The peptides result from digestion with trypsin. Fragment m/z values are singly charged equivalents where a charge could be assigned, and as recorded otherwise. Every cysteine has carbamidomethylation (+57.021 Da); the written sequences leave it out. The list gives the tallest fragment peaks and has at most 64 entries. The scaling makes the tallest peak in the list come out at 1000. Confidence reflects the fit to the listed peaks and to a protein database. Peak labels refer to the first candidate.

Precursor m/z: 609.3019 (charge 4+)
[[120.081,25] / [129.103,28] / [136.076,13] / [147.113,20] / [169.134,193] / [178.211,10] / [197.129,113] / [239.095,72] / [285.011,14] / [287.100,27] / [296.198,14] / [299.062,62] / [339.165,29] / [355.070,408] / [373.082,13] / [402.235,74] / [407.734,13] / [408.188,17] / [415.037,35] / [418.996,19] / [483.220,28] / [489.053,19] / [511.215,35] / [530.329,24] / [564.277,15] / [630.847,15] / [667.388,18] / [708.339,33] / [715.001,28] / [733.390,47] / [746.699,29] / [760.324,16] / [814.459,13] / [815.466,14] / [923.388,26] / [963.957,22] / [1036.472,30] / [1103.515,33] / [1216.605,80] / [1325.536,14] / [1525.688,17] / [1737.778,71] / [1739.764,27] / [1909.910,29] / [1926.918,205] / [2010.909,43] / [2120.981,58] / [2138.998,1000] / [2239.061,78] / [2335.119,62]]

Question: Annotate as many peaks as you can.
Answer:
y1 +K 147.113
y4 +PAS 402.235
y5 +K 530.329
y6 +H 667.388
y7 +F 814.459
y7++ 407.734
y9 +CE 1103.515
y10 +L 1216.605
y15 1926.918
y15++ 963.957
y17 +PD 2138.998
y18+++ +V 746.699
y19 +P 2335.119
b2 +VP 197.129
b3 +V 296.198
y1-H2O 129.103
y15-NH3 1909.910
y17-H2O 2120.981
a2 169.134
internal-PDERFD 760.324
imm F 120.081
imm Y 136.076

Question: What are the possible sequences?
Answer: VPVPDERFDYLCEFHKPASK
How sure: 99%